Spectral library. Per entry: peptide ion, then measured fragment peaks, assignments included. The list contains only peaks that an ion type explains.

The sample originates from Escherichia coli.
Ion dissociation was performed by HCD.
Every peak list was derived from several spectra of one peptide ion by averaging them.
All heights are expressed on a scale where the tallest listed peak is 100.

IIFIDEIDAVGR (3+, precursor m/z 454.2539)
102.055	21	imm E
120.081	56	imm F
175.119	44	y1
199.180	41	a2
215.114	15	y2-NH3
227.175	36	b2
232.140	32	y2
331.208	35	y3
374.243	22	b3
376.188	16	int. FID
402.246	57	y4
505.228	13	int. FIDE
517.273	100	y5
874.425	12	y8
Confidence: 0.99

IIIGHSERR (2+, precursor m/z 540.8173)
84.045	15	imm E-H2O
86.097	93	imm L/I
110.072	100	imm H
112.087	26	imm R-NH3
175.119	79	y1
199.181	71	a2
227.176	44	b2
331.220	22	y2
371.192	23	y6(2+)
419.220	18	y7-NH3(2+)
427.733	45	y7(2+)
484.276	20	y8(2+)
531.813	20	prec-H2O(2+)
532.305	34	prec-NH3(2+)
724.349	19	y6-NH3
741.376	15	y6
837.434	22	y7-NH3
854.460	16	y7
Confidence: 0.99